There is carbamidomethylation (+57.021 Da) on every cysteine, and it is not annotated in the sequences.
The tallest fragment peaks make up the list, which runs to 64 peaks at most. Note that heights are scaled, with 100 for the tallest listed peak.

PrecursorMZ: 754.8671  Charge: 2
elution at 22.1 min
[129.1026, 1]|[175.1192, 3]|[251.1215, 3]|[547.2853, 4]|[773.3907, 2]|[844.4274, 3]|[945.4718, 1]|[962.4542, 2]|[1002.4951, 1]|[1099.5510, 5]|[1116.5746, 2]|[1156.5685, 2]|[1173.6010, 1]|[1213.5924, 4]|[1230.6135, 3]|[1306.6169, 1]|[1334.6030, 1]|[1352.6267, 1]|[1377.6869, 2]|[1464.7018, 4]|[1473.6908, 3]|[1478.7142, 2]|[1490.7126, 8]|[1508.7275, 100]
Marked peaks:
| m/z | ion |
|---|---|
| 175.1192 | y1 |
| 547.2853 | y5 |
| 1116.5746 | y11 |
| 1173.6010 | y12 |
| 1230.6135 | y13 |
| 1377.6869 | y14 |
| 962.4542 | b10 |
| 1334.6030 | b14 |
| 773.3907 | y7-17 |
| 844.4274 | y8-17 |
| 945.4718 | y9-17 |
| 1002.4951 | y10-17 |
| 1099.5510 | y11-17 |
| 1156.5685 | y12-17 |
| 1213.5924 | y13-17 |
| 251.1215 | a2 |
| 1306.6169 | a14 |
| 1508.7275 | precursor |
Ranking:
- MFGGPGTASRPSSTR, 90%
Calculated mass: 1507.7202 Da | Mass error: -0.3 ppm | Share of listed intensity explained: 88% | Order not shown by the fragments: P5-R10, P11-T14

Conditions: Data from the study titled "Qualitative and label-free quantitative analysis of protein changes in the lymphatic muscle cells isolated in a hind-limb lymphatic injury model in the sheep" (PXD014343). Biological source: Ovis aries. Primary lymphatic muscle cells (passages 5-7) lysed in 8 M urea/2% SDS/ammonium bicarbonate, sonicated, reduced, alkylated, trypsin digested; label-free LC-MS/MS on Q Exactive Plus (spectral counting and MS1 area). The sample: material: primary lymphatic muscle cells (cultured); medium: DMEM high glucose with 10% fetal bovine serum; pooling: cells pooled from three sheep by leg of origin. Enzymatic digestion was performed using trypsin.